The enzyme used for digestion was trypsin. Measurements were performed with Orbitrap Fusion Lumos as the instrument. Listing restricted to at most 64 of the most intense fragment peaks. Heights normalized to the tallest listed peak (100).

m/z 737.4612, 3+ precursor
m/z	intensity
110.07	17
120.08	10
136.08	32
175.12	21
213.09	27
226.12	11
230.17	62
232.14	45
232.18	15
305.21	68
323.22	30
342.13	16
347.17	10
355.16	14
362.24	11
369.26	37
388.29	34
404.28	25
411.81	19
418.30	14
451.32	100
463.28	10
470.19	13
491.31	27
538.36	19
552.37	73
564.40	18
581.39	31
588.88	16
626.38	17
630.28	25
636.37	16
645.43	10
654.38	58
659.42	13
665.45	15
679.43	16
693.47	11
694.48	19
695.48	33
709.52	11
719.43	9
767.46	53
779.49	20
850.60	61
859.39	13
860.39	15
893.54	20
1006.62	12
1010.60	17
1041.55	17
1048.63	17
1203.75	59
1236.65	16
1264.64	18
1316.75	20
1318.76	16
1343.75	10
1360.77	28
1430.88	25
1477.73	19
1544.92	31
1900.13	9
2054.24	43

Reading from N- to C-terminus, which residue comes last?
It is lysine (K).

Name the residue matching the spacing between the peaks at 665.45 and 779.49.
The spacing comes out at 114.04. That corresponds to asparagine (N), residue mass 114.04.

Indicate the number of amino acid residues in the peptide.
The peptide is 11 residues long.

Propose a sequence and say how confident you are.
(tmtpro)-K(tmtpro)IPQELNNITK(tmtpro)
P(correct): 0.99

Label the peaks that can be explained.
{"tag ion": 305.21, "internal-PQE": 355.16, "b1^2": 369.26, "y1": 451.32, "b4^2": 538.36, "y2": 552.37, "b6^2": 659.42, "y3": 665.45, "a1": 709.52, "y4": 779.49, "b2": 850.60, "y5": 893.54, "y6": 1006.62, "y9-17": 1343.75, "y9": 1360.77}